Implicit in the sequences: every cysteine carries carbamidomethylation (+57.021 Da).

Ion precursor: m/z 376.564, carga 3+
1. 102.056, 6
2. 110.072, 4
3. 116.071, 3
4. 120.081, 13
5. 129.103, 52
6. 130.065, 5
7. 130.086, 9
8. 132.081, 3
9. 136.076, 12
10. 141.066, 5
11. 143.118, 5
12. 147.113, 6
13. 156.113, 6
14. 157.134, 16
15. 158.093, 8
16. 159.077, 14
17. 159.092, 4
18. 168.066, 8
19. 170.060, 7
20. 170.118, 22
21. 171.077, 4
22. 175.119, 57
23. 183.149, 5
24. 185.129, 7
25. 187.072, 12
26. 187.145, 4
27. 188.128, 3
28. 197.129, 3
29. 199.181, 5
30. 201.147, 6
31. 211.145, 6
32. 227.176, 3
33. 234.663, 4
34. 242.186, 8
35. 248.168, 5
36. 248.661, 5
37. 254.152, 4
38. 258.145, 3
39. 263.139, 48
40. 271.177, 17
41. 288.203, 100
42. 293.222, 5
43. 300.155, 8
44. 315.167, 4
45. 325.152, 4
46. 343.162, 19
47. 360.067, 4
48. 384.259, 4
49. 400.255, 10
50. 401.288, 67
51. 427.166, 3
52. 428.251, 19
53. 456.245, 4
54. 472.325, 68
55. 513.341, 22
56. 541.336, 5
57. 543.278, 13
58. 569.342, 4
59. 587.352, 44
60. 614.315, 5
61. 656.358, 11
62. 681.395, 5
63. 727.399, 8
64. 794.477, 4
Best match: LKGEIDALLR (secure)
Chemical formula: C50H90N14O15 | Theoretical neutral mass: 1126.6710 Da | Intensity explained: 62% | Backbone bonds with an ion: 7 of 9 | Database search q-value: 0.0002 | Protein match: Dynein heavy chain, putative (Tb11.02.0760, Q386I6) | Protein positions: 998-1007 | Species: Trypanosoma brucei | Measured neutral mass: 1126.670 Da | Order not shown by the fragments: L1-K2, G3-E4
Fragment matches:
y1	175.119
y2	288.203
y3	401.288
y3^2+	201.147
y4	472.325
y5	587.352
b2	242.186
b4	428.251
b5	541.336
b6	656.358
b7	727.399
y1-NH3	158.093
y2-NH3	271.177
y3-NH3	384.259
y5-H2O	569.342
a4	400.255
a5	513.341
internal AL-CO	157.134
internal GE-CO	159.077
internal AL	185.129
internal GE	187.072
internal LL-CO	199.181
internal LL	227.176
internal GEI	300.155
internal KGE	315.167
immonium E	102.056

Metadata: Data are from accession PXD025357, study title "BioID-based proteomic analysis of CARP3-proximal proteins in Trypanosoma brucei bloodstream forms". Source species: Trypanosoma brucei. The sample: material: cells; time: bloodstream form. Digestion of the proteins employed trypsin. MS instrument: Q Exactive. Where isotope peaks gave a fragment's charge, it was converted to its singly charged m/z.